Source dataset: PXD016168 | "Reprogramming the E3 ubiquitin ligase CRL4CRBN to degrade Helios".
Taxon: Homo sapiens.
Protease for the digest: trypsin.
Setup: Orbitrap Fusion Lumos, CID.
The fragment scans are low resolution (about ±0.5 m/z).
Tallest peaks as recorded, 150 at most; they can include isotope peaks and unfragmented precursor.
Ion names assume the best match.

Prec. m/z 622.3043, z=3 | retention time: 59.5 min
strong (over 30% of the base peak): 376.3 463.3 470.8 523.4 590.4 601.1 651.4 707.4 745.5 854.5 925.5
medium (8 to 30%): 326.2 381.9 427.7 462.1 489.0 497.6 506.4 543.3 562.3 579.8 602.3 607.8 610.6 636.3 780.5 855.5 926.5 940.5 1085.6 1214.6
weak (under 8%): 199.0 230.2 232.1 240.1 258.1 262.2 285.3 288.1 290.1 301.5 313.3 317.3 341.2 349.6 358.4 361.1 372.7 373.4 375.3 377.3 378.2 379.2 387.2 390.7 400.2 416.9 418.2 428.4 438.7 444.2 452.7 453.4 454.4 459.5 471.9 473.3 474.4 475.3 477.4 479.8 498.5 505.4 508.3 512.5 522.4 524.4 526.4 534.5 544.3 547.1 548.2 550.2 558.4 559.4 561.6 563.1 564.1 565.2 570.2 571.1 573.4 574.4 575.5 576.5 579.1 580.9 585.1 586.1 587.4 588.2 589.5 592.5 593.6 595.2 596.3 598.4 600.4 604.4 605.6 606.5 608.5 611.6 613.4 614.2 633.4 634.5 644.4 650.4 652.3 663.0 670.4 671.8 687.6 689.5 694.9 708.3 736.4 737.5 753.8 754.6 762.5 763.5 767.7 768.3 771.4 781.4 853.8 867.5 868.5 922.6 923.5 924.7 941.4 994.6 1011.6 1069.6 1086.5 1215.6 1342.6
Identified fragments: y(1) +K(+229.16) = 376.3 | y(2) +M(+15.99) = 523.4 | y(3) +Q = 651.4 | y(3) 2+ = 326.2 | y(4) +E = 780.5 | y(4) 2+ = 390.7 | y(5) +C(+57.02) = 940.5 | y(5) 2+ = 470.8 | y(6) +A = 1011.6 | y(7) 2+ +F = 579.8 | b(2) +(+229.16)-QD = 473.3 | b(3) +Y = 636.3 | b(4) +A = 707.4 | b(5) +F = 854.5 | b(5) 2+ = 427.7 | b(6) +A = 925.5 | b(6) 2+ = 463.3 | b(7) +C(+57.02) = 1085.6 | b(7) 2+ = 543.3 | b(8) +E = 1214.6 | b(8) 2+ = 607.8 | b(9) 2+ +Q = 671.8 | b(10) 2+ +M(+15.99) = 745.5 | y(2)-H2O = 505.4 | y(4)-H2O = 762.5 | y(4)-NH3 = 763.5 | y(6)-NH3 = 994.6 | y(6) 2+ or y(2)-NH3 = 506.4 | y(1) 13C = 377.3 | y(2) 13C = 524.4 | y(3) 13C = 652.3 | b(4) 13C = 708.3 | y(4) 13C = 781.4 | b(5) 13C = 855.5 | b(6) 13C = 926.5 | y(5) 13C = 941.4 | b(7) 13C = 1086.5 | b(8) 13C = 1215.6
ID: (+229.16)-QDYAFAC(+57.02)EQM(+15.99)K(+229.16)
Estimated confidence: high, 99%
Modified residues: a TMT 6/10/11-plex tag on the N-terminus, carbamidomethylation on C7, oxidation on M10 and a TMT 6/10/11-plex tag on K11
Explained intensity: 64%
Cleavages seen: 9 of 10
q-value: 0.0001
Protein match: Leukocyte receptor cluster member 8 (LENG8, Q96PV6)
Protein positions: 594-604
Organism: Homo sapiens